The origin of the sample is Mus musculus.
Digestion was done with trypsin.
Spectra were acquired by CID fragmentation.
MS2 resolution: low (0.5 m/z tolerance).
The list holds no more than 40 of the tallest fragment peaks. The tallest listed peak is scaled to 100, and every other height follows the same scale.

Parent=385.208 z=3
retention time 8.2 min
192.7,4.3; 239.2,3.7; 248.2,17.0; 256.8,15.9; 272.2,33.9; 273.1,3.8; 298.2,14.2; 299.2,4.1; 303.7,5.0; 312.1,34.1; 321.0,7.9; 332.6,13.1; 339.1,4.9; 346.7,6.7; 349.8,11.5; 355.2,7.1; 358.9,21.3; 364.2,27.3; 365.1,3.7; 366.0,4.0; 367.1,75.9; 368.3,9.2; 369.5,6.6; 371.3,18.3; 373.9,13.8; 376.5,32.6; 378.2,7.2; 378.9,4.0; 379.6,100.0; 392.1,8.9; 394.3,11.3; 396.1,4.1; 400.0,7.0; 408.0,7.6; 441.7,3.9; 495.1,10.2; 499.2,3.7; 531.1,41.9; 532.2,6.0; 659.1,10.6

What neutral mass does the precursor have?
Mass (neutral) 1152.602 Da, computed as (m/z − 1.00728) × 3.

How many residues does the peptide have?
Number of residues: 7.

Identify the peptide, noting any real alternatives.
(tmt)-HQQC(cam)VPR
Confidence: fairly confident, 95%

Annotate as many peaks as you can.
248.2 -> b2^2 | 272.2 -> y2 | 312.1 -> b3^2 | 339.1 -> a1 | 367.1 -> b1 | 368.3 -> b1 isotope | 371.3 -> y3 | 392.1 -> b4^2 | 394.3 -> y6^2 | 441.7 -> b5^2 | 495.1 -> b2 | 531.1 -> y4 | 532.2 -> y4 isotope | 659.1 -> y5

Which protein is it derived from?
DNA topoisomerase 2-binding protein 1 (Topbp1, Q6ZQF0), residues 90 to 96.

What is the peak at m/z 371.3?
That peak, m/z 371.3, is y3: the last 3 residues (VPR), charge 1+.

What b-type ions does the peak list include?
b1, b2, b3, b4 and b5.

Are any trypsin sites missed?
No missed sites.